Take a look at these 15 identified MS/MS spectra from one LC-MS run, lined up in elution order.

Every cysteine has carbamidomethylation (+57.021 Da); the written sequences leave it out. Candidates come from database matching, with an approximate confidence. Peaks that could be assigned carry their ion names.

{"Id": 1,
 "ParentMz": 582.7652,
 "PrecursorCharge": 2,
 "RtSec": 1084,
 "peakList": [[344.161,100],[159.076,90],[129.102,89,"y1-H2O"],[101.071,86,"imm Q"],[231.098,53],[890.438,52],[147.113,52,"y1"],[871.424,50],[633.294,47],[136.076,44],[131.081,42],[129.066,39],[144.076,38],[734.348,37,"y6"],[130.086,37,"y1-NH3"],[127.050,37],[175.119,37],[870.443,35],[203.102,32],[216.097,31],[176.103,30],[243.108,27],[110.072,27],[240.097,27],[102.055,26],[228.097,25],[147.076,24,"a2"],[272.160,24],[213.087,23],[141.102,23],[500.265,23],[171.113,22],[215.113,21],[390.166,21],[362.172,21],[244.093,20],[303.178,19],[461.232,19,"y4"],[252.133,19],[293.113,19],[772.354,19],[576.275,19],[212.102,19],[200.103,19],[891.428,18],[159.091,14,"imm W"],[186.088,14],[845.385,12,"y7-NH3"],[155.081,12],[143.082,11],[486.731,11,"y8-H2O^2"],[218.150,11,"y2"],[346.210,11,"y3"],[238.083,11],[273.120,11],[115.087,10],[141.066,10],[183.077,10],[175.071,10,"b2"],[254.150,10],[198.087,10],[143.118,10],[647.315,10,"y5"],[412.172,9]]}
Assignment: SSQQSWDQAK
Est. probability: 0.90
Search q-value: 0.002

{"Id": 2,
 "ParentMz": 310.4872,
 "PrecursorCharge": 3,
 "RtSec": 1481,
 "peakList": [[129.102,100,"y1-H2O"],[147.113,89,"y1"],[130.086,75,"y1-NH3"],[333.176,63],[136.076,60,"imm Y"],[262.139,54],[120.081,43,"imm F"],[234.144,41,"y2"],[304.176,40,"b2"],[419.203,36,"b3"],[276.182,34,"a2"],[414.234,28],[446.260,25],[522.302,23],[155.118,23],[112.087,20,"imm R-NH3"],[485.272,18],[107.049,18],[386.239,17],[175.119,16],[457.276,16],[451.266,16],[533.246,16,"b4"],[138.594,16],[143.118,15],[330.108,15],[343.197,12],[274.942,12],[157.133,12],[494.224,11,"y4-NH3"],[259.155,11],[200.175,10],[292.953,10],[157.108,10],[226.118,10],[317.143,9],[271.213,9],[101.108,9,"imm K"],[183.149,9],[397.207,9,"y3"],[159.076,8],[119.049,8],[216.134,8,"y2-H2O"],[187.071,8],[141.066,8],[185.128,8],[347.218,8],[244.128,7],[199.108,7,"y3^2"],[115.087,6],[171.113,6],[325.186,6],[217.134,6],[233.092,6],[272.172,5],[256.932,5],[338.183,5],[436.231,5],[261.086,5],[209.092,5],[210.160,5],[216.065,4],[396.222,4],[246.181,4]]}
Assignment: RFDNYSK
Est. probability: 0.95
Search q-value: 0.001
From protein: Photosystem I reaction center subunit III (D9Q98_006041, A0A9D4TWZ9)
Probably mixed in: KVDAALADK (3+, m/z 310.85): 262.139 y2, 333.176 y3, 343.197 b3, 414.234 b4, 446.260 y4, 485.272 b5

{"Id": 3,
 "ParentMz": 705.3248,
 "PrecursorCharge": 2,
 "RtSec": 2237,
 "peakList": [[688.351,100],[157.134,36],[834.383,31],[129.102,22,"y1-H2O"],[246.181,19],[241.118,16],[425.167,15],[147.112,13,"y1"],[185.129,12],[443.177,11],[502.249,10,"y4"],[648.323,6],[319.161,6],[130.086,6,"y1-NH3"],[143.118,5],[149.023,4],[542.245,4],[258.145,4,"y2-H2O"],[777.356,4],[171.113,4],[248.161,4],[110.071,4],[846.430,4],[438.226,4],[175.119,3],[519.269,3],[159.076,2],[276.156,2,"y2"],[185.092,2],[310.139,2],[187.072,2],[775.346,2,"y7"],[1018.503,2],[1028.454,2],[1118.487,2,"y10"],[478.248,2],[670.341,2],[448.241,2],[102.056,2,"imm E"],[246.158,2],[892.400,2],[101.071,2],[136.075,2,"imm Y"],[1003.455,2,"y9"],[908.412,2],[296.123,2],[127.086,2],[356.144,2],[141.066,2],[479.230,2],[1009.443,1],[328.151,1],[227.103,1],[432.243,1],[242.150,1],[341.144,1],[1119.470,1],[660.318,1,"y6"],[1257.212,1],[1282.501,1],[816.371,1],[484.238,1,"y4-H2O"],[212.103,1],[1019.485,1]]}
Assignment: KYDDIDSAPEEK
Est. probability: 0.90
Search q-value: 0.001
From protein: Elongation factor Tu, chloroplastic (tufA, P56292)

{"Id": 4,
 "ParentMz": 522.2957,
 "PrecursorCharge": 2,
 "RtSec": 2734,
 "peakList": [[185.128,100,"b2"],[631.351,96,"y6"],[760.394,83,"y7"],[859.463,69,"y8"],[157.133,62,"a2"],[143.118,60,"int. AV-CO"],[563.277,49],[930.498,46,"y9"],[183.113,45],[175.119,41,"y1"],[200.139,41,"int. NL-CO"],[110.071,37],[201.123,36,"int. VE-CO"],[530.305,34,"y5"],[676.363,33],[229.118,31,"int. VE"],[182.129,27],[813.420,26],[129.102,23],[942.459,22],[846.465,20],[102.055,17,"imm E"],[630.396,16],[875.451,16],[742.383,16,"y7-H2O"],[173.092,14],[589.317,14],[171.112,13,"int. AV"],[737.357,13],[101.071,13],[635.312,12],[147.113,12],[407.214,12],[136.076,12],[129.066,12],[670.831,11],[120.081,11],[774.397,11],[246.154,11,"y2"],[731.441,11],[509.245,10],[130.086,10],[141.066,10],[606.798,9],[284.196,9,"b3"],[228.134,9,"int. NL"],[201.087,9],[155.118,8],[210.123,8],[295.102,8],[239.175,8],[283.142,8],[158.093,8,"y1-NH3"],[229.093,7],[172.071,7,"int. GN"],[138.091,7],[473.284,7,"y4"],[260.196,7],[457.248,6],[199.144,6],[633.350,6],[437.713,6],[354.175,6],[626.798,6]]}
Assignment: IAVETGNLAR
Est. probability: 0.99
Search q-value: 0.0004
From protein: Histone H2B (D9Q98_010011, A0A9D4TFW2)

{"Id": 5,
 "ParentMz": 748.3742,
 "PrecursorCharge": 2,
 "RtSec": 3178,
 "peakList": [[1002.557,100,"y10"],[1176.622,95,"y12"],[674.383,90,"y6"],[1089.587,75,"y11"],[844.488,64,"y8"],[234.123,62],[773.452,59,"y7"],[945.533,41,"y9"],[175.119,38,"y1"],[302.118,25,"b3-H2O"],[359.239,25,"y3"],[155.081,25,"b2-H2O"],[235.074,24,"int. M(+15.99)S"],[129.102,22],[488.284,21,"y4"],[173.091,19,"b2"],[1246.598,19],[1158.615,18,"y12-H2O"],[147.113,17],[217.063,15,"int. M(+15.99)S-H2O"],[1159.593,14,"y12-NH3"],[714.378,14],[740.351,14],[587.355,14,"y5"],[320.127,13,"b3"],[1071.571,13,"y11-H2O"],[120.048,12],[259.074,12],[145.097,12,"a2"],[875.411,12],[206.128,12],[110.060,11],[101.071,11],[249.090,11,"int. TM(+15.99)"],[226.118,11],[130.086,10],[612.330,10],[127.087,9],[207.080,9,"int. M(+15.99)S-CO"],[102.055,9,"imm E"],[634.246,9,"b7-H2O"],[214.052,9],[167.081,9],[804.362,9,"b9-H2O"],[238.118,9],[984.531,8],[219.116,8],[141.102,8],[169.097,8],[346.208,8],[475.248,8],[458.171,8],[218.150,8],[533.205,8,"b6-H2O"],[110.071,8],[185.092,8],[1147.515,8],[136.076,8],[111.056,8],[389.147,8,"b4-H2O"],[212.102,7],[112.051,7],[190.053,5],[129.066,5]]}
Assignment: ATM(+15.99)SSGTAVSVEALR
Est. probability: 0.99
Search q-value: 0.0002
From protein: Uncharacterized protein (D9Q98_000053, A0A9D4TXH2)

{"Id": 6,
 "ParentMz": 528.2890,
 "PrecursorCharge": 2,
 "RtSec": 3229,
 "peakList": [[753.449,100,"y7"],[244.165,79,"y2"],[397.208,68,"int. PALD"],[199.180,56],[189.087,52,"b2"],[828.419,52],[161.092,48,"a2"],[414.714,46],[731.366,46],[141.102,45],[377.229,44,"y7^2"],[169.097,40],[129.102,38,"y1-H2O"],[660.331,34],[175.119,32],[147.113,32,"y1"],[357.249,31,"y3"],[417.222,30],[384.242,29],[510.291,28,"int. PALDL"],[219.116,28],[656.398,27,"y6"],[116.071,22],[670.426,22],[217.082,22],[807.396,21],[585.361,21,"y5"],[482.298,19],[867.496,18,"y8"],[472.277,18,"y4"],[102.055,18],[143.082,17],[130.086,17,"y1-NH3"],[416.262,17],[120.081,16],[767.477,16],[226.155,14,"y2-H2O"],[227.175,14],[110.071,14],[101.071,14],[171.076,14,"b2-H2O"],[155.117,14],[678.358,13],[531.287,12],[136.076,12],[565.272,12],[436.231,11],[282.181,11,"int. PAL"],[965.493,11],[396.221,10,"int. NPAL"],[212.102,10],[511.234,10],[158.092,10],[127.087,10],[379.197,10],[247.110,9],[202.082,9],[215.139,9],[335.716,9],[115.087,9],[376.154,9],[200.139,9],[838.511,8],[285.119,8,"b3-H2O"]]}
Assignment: TSNPALDLPK
Est. probability: 0.99
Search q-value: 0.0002

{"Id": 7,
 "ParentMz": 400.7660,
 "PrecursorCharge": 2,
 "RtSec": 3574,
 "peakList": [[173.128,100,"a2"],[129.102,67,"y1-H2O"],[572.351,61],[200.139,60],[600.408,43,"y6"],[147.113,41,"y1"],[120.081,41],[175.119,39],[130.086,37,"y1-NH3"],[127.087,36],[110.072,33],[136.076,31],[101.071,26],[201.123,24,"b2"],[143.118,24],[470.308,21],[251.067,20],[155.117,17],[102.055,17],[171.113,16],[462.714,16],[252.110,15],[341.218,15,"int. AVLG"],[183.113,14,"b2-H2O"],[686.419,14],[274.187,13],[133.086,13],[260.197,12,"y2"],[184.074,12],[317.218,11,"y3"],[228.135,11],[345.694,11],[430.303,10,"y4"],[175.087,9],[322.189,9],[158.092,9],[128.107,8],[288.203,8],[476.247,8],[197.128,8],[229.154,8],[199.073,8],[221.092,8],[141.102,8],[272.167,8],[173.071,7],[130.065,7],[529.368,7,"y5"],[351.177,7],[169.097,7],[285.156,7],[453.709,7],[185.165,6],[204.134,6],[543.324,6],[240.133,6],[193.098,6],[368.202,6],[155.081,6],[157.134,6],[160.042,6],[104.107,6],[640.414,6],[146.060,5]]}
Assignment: TVAVLGIK
Est. probability: 0.99
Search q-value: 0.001
From protein: CoA-binding domain-containing protein (D9Q98_008544, A0A9D4YUB9)

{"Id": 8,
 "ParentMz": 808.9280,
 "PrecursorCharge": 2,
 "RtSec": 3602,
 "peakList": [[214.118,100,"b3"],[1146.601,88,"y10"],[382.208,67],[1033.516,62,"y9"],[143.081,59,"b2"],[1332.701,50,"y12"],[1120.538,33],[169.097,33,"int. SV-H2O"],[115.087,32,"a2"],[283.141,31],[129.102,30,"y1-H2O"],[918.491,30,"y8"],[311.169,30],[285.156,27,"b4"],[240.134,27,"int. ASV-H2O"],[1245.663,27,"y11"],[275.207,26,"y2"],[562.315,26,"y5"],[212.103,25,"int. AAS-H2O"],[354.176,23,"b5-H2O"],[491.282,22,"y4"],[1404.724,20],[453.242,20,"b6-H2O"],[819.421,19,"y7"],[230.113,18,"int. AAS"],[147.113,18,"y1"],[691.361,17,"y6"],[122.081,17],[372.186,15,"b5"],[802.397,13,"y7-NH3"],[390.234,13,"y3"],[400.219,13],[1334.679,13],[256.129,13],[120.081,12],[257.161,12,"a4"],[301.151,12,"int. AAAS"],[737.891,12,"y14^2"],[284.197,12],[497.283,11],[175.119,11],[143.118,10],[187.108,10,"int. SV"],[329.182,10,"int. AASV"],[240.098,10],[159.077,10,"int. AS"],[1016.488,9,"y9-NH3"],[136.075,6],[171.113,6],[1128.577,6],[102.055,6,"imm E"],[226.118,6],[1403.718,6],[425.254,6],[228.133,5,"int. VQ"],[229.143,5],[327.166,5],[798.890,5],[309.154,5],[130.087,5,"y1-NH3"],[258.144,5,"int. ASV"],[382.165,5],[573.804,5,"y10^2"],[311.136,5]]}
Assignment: AAAASVLDVQEATDKK
Est. probability: 0.99
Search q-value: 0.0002
From protein: PsbP C-terminal domain-containing protein (D9Q98_003781, A0A9D4YXG9)

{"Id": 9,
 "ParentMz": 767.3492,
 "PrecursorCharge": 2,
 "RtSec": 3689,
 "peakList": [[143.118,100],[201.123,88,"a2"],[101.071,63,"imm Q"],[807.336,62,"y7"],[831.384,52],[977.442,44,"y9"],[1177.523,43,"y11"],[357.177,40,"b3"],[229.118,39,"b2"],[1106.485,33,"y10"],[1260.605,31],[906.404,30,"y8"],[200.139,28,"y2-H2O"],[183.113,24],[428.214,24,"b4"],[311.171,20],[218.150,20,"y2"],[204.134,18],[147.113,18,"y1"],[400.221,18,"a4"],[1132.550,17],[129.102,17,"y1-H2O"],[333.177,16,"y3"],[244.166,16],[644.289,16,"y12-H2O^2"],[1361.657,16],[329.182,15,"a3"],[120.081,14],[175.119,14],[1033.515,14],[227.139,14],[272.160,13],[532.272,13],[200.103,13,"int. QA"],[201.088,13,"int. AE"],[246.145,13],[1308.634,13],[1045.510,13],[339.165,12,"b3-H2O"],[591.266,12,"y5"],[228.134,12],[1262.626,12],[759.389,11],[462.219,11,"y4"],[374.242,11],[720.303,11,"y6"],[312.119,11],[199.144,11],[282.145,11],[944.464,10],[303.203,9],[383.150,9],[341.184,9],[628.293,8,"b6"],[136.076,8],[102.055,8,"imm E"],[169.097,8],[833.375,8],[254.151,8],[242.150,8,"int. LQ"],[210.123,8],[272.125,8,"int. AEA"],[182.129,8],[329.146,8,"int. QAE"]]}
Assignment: DLQAEAVSEEEDAK
Est. probability: 0.99
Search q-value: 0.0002
From protein: Uncharacterized protein (D9Q98_004762, A0A9D4YXR7)

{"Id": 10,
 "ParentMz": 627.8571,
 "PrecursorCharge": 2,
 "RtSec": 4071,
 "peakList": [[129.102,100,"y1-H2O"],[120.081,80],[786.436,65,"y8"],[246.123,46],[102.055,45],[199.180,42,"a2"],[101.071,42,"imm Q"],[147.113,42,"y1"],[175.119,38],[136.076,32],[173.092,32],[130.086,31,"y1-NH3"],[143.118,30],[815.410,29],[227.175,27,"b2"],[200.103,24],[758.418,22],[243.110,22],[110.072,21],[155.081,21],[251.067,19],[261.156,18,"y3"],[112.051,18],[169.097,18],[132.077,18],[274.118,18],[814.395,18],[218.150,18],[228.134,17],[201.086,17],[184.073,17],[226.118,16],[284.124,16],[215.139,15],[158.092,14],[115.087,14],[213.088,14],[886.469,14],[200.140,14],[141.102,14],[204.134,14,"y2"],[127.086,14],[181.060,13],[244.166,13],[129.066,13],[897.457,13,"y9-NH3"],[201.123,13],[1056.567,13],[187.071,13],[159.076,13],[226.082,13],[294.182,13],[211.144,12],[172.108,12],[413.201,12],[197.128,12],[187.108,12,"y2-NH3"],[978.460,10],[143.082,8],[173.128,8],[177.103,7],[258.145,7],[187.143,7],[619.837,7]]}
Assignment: ILNQPLSDIGGK
Est. probability: 0.90
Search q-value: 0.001
From protein: Porphobilinogen deaminase, chloroplastic (D9Q98_004163, A0A9D4TSP1)

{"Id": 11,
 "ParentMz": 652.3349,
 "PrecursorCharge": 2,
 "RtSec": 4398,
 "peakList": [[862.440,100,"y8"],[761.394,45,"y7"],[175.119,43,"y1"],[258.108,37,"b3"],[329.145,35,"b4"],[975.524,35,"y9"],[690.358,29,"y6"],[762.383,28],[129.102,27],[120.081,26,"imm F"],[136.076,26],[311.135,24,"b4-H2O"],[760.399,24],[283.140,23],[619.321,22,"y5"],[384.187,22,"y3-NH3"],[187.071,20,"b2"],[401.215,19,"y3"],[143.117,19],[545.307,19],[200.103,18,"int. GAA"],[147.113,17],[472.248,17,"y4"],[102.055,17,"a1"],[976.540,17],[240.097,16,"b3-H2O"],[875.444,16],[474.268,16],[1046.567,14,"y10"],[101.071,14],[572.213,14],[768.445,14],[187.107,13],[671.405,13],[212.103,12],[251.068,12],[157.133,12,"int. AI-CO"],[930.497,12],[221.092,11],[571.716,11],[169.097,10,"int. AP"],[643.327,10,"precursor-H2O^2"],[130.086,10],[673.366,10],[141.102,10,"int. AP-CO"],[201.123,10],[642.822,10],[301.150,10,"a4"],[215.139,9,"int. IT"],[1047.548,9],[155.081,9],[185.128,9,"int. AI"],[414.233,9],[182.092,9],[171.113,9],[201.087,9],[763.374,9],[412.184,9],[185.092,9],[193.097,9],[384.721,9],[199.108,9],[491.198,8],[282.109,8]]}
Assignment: EGAAITAAFAPER
Est. probability: 0.99
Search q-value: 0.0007
From protein: peptidylprolyl isomerase (D9Q98_005486, A0A9D4TM31)

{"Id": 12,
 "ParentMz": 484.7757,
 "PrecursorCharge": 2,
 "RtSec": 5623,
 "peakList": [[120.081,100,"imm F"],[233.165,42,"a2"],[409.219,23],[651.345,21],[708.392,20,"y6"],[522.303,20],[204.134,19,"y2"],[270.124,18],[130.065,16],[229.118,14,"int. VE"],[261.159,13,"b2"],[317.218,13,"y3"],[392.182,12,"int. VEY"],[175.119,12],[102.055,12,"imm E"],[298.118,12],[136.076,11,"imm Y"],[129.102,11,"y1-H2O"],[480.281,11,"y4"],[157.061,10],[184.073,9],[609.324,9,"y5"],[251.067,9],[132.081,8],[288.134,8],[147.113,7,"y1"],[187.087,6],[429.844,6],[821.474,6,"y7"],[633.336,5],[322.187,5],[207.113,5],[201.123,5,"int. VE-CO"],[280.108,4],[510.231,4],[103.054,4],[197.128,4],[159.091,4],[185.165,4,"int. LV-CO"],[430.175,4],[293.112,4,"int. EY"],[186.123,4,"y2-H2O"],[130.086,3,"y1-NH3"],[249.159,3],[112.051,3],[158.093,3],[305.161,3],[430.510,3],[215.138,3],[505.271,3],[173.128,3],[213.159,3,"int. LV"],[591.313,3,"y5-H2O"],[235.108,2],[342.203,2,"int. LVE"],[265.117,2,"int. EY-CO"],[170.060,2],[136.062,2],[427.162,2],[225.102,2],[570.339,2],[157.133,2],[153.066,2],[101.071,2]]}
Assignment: FLVEYLGK
Est. probability: 0.99
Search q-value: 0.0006
From protein: peptidylprolyl isomerase (D9Q98_005188, A0A9D4TNT7)

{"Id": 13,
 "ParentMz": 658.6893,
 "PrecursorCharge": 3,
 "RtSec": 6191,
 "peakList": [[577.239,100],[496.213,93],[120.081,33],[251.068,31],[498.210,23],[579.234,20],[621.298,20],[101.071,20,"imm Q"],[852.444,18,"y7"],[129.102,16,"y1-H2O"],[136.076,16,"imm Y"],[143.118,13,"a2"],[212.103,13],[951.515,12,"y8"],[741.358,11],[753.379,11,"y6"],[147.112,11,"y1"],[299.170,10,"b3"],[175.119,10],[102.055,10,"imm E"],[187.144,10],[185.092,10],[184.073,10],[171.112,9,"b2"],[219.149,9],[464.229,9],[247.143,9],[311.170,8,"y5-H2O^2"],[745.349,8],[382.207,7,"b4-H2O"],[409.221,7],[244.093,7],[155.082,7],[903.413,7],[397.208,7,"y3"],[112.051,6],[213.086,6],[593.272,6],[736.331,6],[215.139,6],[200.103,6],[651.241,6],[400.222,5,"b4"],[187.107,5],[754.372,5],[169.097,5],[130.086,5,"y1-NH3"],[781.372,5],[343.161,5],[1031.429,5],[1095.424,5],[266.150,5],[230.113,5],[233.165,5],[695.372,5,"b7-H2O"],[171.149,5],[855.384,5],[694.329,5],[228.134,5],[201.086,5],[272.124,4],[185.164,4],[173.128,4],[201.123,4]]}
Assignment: AVQTIEAPNVVVNELSYK
Est. probability: 0.90
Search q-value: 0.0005
From protein: Plastid lipid-associated protein/fibrillin conserved domain-containing protein (D9Q98_001022, A0A9D4U057)

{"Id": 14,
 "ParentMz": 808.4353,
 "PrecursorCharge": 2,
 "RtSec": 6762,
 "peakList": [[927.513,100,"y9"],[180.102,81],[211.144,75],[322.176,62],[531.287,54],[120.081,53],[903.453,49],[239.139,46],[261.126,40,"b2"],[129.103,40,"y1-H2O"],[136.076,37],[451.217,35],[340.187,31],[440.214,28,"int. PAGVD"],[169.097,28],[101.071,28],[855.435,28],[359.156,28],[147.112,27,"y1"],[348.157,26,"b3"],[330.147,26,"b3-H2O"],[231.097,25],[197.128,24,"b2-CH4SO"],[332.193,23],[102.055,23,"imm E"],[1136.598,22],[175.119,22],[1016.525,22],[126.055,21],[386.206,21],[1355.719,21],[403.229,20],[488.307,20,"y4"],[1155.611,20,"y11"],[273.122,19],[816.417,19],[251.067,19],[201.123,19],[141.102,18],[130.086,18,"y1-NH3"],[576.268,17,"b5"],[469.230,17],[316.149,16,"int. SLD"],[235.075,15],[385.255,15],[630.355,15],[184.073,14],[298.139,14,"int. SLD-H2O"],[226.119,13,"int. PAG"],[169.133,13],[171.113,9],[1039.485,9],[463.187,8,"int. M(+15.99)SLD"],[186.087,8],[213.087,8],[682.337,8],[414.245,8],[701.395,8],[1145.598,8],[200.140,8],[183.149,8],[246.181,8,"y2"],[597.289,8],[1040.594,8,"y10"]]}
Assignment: LM(+15.99)SLDLPAGVDIEVK
Est. probability: 0.99
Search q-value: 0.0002
From protein: Small ribosomal subunit protein uS10 domain-containing protein (D9Q98_000673, A0A9D4Z2G3)

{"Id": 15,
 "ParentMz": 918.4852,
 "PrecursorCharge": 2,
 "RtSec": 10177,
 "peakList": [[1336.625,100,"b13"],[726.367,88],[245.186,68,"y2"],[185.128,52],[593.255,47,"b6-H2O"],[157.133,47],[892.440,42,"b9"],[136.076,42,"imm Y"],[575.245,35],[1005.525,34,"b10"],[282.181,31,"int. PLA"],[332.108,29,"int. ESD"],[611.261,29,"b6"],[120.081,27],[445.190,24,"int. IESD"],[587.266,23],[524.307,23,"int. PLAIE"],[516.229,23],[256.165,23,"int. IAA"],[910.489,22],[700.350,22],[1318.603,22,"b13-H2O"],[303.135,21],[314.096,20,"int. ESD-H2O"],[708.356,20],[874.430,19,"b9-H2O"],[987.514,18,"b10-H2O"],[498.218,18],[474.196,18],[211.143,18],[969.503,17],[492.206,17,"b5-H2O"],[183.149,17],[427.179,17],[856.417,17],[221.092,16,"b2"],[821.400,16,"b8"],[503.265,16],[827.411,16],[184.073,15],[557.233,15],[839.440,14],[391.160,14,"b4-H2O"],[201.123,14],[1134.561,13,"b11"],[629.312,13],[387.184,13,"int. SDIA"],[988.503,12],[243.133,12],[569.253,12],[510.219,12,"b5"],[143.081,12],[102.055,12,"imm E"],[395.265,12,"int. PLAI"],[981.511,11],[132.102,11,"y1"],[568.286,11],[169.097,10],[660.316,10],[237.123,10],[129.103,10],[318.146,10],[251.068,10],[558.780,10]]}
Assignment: YGSTTTPLAIESDIAALL
Est. probability: 0.99
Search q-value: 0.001
From protein: Glutathione peroxidase (D9Q98_008038, A0A9D4TI61)

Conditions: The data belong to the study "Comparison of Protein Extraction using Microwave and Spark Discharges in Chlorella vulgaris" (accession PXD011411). The sample is from Chlorella vulgaris. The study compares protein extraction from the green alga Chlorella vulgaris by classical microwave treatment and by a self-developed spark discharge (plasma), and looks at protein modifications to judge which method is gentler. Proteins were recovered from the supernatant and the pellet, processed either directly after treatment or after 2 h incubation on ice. Pellets bead-homogenised in TRIS/NaCl/TCEP buffer with CHAPS rinse; acetone precipitation, TCEP reduction, iodoacetamide alkylation, trypsin digestion, C18 stage-tip desalting; nano-LC reversed-phase C18 245 min gradient on Q Exactive, DDA Top10 HCD, label-free. Conditions of this sample: material: whole cells; treatment: spark discharge; extract: pellet; time: directly processed. Enzyme: trypsin. The spectra come from Q Exactive, and fragmentation was by HCD.